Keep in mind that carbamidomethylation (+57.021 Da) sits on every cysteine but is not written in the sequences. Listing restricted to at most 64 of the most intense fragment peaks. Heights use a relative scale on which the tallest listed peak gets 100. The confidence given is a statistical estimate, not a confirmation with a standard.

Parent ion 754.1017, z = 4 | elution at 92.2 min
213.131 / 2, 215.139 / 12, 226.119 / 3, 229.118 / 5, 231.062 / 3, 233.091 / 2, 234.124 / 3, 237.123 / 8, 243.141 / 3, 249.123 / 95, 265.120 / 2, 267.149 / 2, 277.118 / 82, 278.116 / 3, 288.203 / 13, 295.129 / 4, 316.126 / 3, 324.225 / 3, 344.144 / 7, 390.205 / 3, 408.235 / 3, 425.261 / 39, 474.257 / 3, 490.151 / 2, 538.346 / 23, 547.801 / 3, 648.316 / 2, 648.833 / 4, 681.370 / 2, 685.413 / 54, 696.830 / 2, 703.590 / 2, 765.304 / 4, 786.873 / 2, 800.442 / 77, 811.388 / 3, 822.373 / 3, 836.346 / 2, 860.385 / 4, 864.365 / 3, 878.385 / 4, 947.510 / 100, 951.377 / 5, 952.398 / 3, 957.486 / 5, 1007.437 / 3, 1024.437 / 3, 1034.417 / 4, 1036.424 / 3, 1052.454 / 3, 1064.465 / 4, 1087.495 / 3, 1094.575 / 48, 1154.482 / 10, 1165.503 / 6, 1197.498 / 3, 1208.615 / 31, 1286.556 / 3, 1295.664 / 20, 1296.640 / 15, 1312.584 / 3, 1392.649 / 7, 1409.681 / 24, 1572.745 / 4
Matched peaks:
mz,ion
288.203,y2 +LR
425.261,y3 +H
213.131,y3++
538.346,y4 +I
685.413,y5 +F
800.442,y6 +D
947.510,y7 +F
474.257,y7++
1094.575,y8 +F
547.801,y8++
1208.615,y9 +N
1295.664,y10 +S
1409.681,y11 +N
1572.745,y12 +Y
786.873,y12++
1312.584,y20++
277.118,b2 +FE
390.205,b3 +I
1154.482,b9
408.235,y3-NH3
1392.649,y11-NH3
696.830,y11-NH3++
765.304,b6-H2O
1007.437,b8-H2O
1286.556,b20-NH3++
249.123,a2
229.118,int(ID)
231.062,int(DD)
237.123,int(TY-CO)
265.120,int(TY)
316.126,int(EW)
344.144,int(IDD)
Top hit: FEIDDYNKEWTYNSNFFDFIHLR [99%]
Modifications: none
Chemical formula: C142H189N33O41
Error: +1.9 ppm
Bond coverage: 14 of 22
From protein: S-adenosyl-L-methionine-dependent methyltransferase (SMACR_12885, A0A8S8ZH62)
Residues: 170-192
Species: Sordaria macrospora
Observed mass: 3012.378 Da
Stretches of unproven order: F1-E2, D4-E9, W10-T11, L22-R23

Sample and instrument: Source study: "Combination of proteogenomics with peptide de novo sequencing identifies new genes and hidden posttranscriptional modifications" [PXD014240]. Organism: Sordaria macrospora. Recorded for this sample: strain: R19027 (wild type); genotype: wild type; genome: PRJNA391581; material: mycelium; time: 7 days; medium: BMM liquid medium; method: trypsin digestion, pH 8. Peptides were produced with trypsin as the protease.